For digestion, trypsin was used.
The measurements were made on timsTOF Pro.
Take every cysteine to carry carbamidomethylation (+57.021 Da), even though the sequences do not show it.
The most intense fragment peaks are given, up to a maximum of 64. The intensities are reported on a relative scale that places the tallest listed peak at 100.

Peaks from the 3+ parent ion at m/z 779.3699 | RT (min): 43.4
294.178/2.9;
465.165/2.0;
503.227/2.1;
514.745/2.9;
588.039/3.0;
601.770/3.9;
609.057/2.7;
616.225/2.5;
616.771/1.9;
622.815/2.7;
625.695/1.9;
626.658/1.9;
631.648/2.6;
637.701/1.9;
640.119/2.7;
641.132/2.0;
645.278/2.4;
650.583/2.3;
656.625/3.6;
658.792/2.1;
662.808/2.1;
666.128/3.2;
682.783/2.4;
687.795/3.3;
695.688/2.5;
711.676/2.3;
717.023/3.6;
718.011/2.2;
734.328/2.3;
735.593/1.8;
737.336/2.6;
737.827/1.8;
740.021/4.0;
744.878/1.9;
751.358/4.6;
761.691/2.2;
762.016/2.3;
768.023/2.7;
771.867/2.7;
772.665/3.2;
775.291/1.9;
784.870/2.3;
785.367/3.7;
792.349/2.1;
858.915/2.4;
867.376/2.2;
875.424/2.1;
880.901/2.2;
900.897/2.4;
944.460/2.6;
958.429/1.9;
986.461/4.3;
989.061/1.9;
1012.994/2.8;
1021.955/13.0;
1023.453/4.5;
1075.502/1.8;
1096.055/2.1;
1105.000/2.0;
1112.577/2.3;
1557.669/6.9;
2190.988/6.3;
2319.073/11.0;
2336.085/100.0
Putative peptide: TSFNHFDKDHSGVLQAEEFK (probable)
Mods: none; Molecular formula: C104H150N28O34; Theoretical neutral mass: 2335.0869 Da; Cleavages seen: 6 of 19; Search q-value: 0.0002; Measured neutral mass: 2335.088 Da; Residues the ladder does not order: T1-H5, D7-D9, H10-S11, G12-L14, Q15-E18, F19-K20
Marked peaks:
294.178  y2
622.815  y11++
658.792  b11++
734.328  b6
751.358  y6
784.870  b14-NH3++
785.367  b14-NH3++ isotope
875.424  y15++
1021.955  b18++
2336.085  parent